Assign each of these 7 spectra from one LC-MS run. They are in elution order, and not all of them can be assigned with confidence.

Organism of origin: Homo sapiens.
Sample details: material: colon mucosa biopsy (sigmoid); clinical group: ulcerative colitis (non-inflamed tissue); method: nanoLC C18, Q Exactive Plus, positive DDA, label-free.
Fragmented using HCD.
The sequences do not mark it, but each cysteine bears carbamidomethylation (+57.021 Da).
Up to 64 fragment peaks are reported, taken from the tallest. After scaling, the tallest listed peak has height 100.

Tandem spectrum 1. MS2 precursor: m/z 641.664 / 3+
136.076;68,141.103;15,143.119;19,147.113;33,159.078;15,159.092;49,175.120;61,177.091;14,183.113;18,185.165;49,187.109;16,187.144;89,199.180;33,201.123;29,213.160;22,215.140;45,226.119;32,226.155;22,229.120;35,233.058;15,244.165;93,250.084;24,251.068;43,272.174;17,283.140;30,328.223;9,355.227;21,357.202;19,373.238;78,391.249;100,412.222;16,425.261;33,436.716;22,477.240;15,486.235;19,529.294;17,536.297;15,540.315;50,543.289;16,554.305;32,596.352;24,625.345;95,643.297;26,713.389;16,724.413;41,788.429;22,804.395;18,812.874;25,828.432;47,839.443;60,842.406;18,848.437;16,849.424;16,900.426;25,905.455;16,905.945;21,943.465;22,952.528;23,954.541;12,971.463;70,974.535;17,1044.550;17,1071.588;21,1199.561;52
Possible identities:
1. LDEERAWALDVAELHR, 0.99
Elemental formula: C84H131N25O27; Organism: Homo sapiens; Residues whose order the peaks leave open: E3-W7, L14-H15
Assignments: [(159.092, "imm W"), (175.120, "y1"), (201.123, "a2"), (229.120, "b2"), (425.261, "y3"), (486.235, "b8 2+"), (536.297, "y4-H2O"), (554.305, "y4"), (625.345, "y5"), (724.413, "y6"), (839.443, "y7"), (900.426, "b7"), (905.455, "y15 2+"), (943.465, "a8"), (952.528, "y8"), (971.463, "b8"), (1199.561, "b10")]

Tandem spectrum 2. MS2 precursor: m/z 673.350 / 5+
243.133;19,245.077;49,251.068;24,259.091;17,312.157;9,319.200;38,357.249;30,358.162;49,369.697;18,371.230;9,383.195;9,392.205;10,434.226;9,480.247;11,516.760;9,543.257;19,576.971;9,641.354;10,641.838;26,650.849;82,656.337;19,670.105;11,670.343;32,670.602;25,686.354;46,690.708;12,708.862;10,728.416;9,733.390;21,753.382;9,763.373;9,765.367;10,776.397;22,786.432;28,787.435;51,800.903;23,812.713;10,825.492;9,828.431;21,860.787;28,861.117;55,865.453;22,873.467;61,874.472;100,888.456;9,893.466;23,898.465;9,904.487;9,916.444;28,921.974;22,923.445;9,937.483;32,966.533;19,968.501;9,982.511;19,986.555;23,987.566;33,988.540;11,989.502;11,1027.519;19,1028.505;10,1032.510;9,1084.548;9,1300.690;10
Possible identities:
1. WEKELPPGVEELLNKGQDPLADRGEKDTAK, 0.90
Elemental formula: C147H236N40O50; Organism: Homo sapiens; Residues whose order the peaks leave open: W1-L5, E11-L13, G16-D18, P19-D22, R23-K26, T28-K30
Assignments: [(319.200, "y3"), (358.162, "VEE internal"), (371.230, "KEL internal"), (383.195, "PGVE internal"), (392.205, "b6 2+"), (434.226, "y4"), (480.247, "PPGVE internal"), (576.971, "y16 3+"), (641.838, "y12-H2O 2+"), (650.849, "y12 2+"), (686.354, "b5"), (733.390, "y20 3+"), (776.397, "y21 3+"), (800.903, "y15 2+"), (828.431, "y23 3+"), (860.787, "y24 3+"), (861.117, "y24 3+ 13C"), (873.467, "b15-NH3 2+"), (904.487, "y8"), (921.974, "y17 2+"), (937.483, "b8"), (1300.690, "y12")]

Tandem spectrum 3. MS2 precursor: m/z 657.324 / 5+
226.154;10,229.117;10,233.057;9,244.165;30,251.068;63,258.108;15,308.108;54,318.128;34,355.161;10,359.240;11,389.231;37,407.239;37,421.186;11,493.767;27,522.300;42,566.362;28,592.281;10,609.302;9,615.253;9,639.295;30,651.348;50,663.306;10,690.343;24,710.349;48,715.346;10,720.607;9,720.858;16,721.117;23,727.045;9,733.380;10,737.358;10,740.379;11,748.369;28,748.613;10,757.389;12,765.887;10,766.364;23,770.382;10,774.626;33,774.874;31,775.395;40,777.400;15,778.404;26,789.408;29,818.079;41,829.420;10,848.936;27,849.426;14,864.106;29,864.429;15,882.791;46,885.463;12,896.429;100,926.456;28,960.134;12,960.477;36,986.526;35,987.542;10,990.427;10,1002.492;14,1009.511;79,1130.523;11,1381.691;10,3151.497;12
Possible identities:
1. STSETMGHSADRLAAAFAVSRLEQDEYALR, 0.90
Elemental formula: C138H220N42O49S; Organism: Homo sapiens; Residues whose order the peaks leave open: S1-E4, G7-H8, S9-D11, R12-A16, A18-V19, S20-Q24, A28-R30
Assignments: [(258.108, "b3-H2O"), (318.128, "TSE internal"), (359.240, "y3"), (522.300, "y4"), (651.348, "y5"), (690.343, "y11 2+"), (727.045, "y19 3+"), (748.369, "y6-H2O"), (766.364, "y6"), (775.395, "y13 2+"), (818.079, "y22 3+"), (848.936, "y14 2+"), (882.791, "y24 3+"), (926.456, "y25 3+"), (960.134, "y26 3+"), (960.477, "y26 3+ 13C")]

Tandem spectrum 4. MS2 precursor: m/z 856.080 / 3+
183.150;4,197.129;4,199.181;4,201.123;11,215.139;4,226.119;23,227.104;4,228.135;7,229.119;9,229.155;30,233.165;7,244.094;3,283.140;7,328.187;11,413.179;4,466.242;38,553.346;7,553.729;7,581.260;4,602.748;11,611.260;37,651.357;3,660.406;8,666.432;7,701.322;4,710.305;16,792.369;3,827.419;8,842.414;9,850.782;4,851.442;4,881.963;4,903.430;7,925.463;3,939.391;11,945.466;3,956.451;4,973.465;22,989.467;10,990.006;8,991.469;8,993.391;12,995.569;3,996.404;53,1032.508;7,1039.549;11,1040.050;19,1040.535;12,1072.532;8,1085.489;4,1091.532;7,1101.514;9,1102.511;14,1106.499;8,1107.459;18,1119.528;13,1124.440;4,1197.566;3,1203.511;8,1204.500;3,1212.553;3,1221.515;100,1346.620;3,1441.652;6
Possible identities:
1. IDVINGNTYEIIPQGGGDEDGYAR, 0.99
Elemental formula: C110H168N30O41; Organism: Homo sapiens; Residues whose order the peaks leave open: I1-D2, I4-T8, Y9-E10, G21-R24
Assignments: [(201.123, "a2"), (226.119, "PQ internal"), (228.135, "IN internal"), (229.119, "b2"), (283.140, "PQG internal"), (328.187, "b3"), (413.179, "y7 2+"), (466.242, "y4"), (553.729, "y11-H2O 2+"), (581.260, "y5"), (602.748, "y12-NH3 2+"), (611.260, "y12 2+"), (710.305, "y6"), (827.419, "b8"), (939.391, "y9"), (973.465, "b9-NH3"), (996.404, "y10"), (1091.532, "a10"), (1101.514, "b10-H2O"), (1102.511, "b10-NH3"), (1119.528, "b10"), (1124.440, "y11"), (1203.511, "y12-H2O"), (1204.500, "y12-NH3"), (1221.515, "y12")]

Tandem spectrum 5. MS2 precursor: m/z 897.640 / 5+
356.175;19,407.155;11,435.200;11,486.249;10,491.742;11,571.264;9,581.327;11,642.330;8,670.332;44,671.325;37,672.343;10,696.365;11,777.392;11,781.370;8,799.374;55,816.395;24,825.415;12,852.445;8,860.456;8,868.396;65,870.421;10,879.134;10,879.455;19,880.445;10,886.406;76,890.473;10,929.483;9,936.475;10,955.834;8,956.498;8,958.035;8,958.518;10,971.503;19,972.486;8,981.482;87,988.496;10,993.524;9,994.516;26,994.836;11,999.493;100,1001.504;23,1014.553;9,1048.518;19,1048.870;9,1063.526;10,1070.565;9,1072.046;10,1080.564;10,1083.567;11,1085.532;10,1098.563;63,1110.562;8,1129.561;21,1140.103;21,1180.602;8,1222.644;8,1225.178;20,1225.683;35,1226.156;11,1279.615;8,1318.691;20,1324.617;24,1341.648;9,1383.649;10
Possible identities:
1. FAHTNVESLVNEYDDN[+0.9840]GEGIILFRPSHLTNKFEDKTVAY, 0.85
Elemental formula: C201H299N51O66; Organism: Homo sapiens; Residues whose order the peaks leave open: F1-H3, T4-N5, N11-E12, Y13-D14, D15-N16, G17-E18, G19-I20, L22-K31, K35-Y39
Assignments: [(356.175, "b3"), (407.155, "NEY internal"), (435.200, "b8-NH3 2+"), (491.742, "b9-NH3 2+"), (571.264, "b5"), (581.327, "y5"), (670.332, "b6"), (671.325, "b12 2+"), (696.365, "y6"), (781.370, "b7-H2O"), (799.374, "b7"), (825.415, "y7"), (868.396, "b8-H2O"), (879.134, "y23 3+"), (886.406, "b8"), (955.834, "y25 3+"), (971.503, "a9"), (972.486, "y8"), (981.482, "b9-H2O"), (999.493, "b9"), (1048.518, "y27 3+"), (1070.565, "a10"), (1080.564, "b10-H2O"), (1083.567, "y18 2+"), (1098.563, "b10"), (1129.561, "y29 3+"), (1140.103, "y19 2+"), (1225.178, "y21 2+"), (1225.683, "y21 2+ 13C"), (1324.617, "b12-NH3"), (1341.648, "b12")]

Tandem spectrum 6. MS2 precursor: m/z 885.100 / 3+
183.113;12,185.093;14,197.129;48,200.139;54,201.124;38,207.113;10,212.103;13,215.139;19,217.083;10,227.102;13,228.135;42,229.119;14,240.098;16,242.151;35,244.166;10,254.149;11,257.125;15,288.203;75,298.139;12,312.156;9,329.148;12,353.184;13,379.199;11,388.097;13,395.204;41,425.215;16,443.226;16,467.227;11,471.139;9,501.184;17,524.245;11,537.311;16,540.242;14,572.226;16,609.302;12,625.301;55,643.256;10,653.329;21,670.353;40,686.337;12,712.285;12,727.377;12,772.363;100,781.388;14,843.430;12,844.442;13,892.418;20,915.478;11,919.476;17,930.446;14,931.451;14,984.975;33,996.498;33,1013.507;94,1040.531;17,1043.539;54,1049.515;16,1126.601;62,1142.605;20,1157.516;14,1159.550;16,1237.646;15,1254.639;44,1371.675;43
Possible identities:
1. NLSQNIQEDDLQQLQLFTEYGR isolated at M+1, 0.45
2. NLSQNIQEDDLQ[+0.9840]QLQLFTEYGR, 0.35
3. NLSQNIQ[+0.9840]EDDLQQLQLFTEYGR, 0.05
Organism: Homo sapiens
Assignments (top candidate): [(183.113, "LS-H2O internal"), (200.139, "a2"), (201.124, "LS internal"), (228.135, "b2"), (229.119, "DL internal"), (242.151, "IQ internal"), (257.125, "QQ internal"), (298.139, "b3-NH3"), (395.204, "y3"), (425.215, "b4-H2O"), (443.226, "b4"), (524.245, "y4"), (540.242, "b5-NH3"), (625.301, "y5"), (653.329, "b6-NH3"), (670.353, "b6"), (772.363, "y6"), (781.388, "b7-NH3"), (1013.507, "y8"), (1126.601, "y9"), (1157.516, "b10"), (1254.639, "y10")]

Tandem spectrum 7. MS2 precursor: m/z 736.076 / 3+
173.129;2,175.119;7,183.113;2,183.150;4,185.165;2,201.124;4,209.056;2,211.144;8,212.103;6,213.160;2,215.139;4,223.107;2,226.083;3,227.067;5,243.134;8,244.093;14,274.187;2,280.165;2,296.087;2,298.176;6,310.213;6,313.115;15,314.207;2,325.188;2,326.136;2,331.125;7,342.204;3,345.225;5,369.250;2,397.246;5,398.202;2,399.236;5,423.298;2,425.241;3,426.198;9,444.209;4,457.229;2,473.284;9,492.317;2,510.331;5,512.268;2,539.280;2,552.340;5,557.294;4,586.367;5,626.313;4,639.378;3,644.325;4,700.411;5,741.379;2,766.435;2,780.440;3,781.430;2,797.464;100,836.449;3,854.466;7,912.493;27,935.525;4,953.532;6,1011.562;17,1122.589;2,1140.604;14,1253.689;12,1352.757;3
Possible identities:
1. N[+0.9840]QSLLSPLVLEVDPNIQAVR, 0.90
2. NQ[+0.9840]SLLSPLVLEVDPNIQAVR, 0.10
The fragments leave the site open.
Elemental formula: C97H164N26O32; Organism: Homo sapiens; Residues whose order the peaks leave open: N1-Q2
Assignments (top candidate): [(173.129, "SL-CO internal"), (175.119, "y1"), (183.113, "SL-H2O internal"), (183.150, "PL-CO internal"), (185.165, "LV-CO internal"), (201.124, "SL internal"), (211.144, "PL internal"), (212.103, "PN internal"), (213.160, "LV internal"), (215.139, "LE-CO internal"), (226.083, "b2-H2O"), (227.067, "b2-NH3"), (243.134, "LE internal"), (244.093, "b2"), (274.187, "y2"), (280.165, "LSP-H2O internal"), (298.176, "LSP internal"), (310.213, "PLV internal"), (313.115, "b3-H2O"), (314.207, "SLL internal"), (325.188, "PNI internal"), (331.125, "b3"), (342.204, "VLE internal"), (345.225, "y3"), (397.246, "SPLV internal"), (399.236, "y7 2+"), (423.298, "PLVL internal"), (426.198, "b4-H2O"), (444.209, "b4"), (457.229, "LEVD internal"), (473.284, "y4"), (539.280, "b5-H2O"), (552.340, "PLVLE internal"), (557.294, "b5"), (586.367, "y5"), (626.313, "b6-H2O"), (644.325, "b6"), (700.411, "y6"), (741.379, "b7"), (780.440, "y7-NH3"), (797.464, "y7"), (836.449, "b8-H2O"), (854.466, "b8"), (912.493, "y8"), (935.525, "b9-H2O"), (953.532, "b9"), (1011.562, "y9"), (1122.589, "y10-H2O"), (1140.604, "y10"), (1253.689, "y11"), (1352.757, "y12")]